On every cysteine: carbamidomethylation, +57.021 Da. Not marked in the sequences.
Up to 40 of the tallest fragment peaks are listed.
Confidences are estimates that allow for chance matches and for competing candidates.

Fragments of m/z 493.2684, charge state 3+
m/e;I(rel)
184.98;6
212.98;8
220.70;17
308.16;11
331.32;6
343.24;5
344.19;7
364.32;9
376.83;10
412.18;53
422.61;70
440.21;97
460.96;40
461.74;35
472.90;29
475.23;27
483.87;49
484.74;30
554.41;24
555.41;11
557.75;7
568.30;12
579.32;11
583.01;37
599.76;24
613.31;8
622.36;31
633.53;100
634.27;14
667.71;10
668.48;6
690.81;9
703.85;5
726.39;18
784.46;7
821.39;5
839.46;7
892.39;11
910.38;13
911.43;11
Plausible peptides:
- [Delta:H(2)C(2)]-ADTGHAFLAKPPAR - 80%
Peaks accounted for: 184.98 a(2) | 212.98 b(2) | 220.70 y(4)^2+ | 343.24 y(3) | 376.83 y(7)^2+ | 422.61 y(12)^3+ | 440.21 y(4) | 460.96 y(13)^3+ | 554.41 y(10)^2+ | 568.30 y(5) | 579.32 b(6) | 583.01 y(11)^2+ | 622.36 y(6)-17 | 633.53 y(12)^2+ | 690.81 y(13)^2+ | 726.39 b(7) | 821.39 b(8)-18 | 839.46 b(8) | 892.39 b(9)-18 | 910.38 b(9)

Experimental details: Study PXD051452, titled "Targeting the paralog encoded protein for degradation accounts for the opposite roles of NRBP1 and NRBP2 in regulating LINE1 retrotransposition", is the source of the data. The biological source of the sample is Homo sapiens. Sample conditions: strain: MCF-7; material: cells; extract: immunoprecipitate, in-gel trypsin digest. The digest was prepared with trypsin. The fragment scans are low resolution (about ±0.5 m/z).